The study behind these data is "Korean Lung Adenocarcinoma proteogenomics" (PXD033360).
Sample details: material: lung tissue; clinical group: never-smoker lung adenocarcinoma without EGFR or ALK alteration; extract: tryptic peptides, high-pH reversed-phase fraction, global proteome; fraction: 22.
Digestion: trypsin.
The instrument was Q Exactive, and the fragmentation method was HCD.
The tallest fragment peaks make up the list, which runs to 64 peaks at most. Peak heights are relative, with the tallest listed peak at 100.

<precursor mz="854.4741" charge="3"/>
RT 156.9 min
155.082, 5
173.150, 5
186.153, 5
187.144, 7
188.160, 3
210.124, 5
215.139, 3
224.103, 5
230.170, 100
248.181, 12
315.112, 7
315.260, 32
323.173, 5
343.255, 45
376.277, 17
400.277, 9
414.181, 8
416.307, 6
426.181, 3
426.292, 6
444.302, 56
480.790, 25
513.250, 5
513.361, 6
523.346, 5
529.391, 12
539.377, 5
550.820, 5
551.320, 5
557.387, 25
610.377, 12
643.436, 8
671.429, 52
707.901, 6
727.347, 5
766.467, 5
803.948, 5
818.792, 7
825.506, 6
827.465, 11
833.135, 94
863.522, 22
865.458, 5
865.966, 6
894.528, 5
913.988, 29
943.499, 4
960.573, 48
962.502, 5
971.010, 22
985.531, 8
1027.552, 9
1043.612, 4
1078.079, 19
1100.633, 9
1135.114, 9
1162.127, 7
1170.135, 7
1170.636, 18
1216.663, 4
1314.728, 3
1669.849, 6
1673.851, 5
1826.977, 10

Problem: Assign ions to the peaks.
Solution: [(230.170, "whole tag"), (833.135, "parent-64^3"), (444.302, "b2"), (671.429, "b4"), (960.573, "y7"), (343.255, "b1"), (315.260, "a1"), (557.387, "b3"), (480.790, "y7^2"), (863.522, "y6"), (376.277, "y1"), (610.377, "y3"), (529.391, "a3"), (1826.977, "y16-64"), (1100.633, "y9-64"), (643.436, "a4"), (414.181, "int PGC[Carbamidomethyl]V"), (985.531, "b7"), (315.112, "int PGC[Carbamidomethyl]"), (187.144, "int TI-28"), (426.292, "b2-18"), (825.506, "b6"), (416.307, "a2"), (523.346, "y2"), (539.377, "b3-18"), (155.082, "int PG"), (766.467, "y5"), (513.250, "int PGC[Carbamidomethyl]VV"), (1043.612, "y8-64"), (215.139, "int TI"), (1314.728, "y11-64")]

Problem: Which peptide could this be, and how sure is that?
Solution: [TMT6plex]-ITINPGC[Carbamidomethyl]VVVDGM[Oxidation]PPGVSFK[TMT6plex] (90%)

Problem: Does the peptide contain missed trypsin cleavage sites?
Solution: No.

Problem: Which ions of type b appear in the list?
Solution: b1, b2, b3, b4, b6 and b7.

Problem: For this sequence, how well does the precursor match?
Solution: By calculation the m/z is 854.4672, which means an error of +8.0 ppm.